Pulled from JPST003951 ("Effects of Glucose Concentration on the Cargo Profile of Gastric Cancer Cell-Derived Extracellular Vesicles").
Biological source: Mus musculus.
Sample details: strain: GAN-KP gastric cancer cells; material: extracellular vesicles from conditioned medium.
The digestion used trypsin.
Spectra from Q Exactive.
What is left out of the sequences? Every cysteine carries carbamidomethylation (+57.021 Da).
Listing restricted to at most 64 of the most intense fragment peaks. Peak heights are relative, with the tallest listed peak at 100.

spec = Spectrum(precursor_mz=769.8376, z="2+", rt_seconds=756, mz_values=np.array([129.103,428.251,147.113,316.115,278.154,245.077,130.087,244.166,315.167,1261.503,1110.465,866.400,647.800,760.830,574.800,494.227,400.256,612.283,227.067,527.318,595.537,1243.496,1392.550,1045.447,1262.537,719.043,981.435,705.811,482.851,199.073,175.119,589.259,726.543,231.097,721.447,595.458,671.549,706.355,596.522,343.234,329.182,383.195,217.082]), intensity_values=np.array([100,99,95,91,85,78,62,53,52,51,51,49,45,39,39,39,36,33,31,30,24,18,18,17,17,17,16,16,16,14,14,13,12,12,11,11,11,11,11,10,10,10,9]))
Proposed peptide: EDALEDTRDSEMK (near certain, 99%)
Modifications: none | Calculated mass: 1537.6566 Da | Precursor error: +2.6 ppm | Protein's organism: Mus musculus | Neutral mass: 1537.661 Da | Order not shown by the fragments: E1-D2, T7-D9, S10-E11
What each peak is: 147.11 (y1), 278.15 (y2), 494.23 (y4), 866.40 (y7), 981.44 (y8), 1110.47 (y9), 612.28 (y10++), 647.80 (y11++), 245.08 (b2), 316.12 (b3), 1045.45 (b9), 1261.50 (b11), 1392.55 (b12), 129.10 (y1-H2O), 130.09 (y1-NH3), 227.07 (b2-H2O), 1243.50 (b11-H2O), 217.08 (a2), 760.83 (parent-H2O++)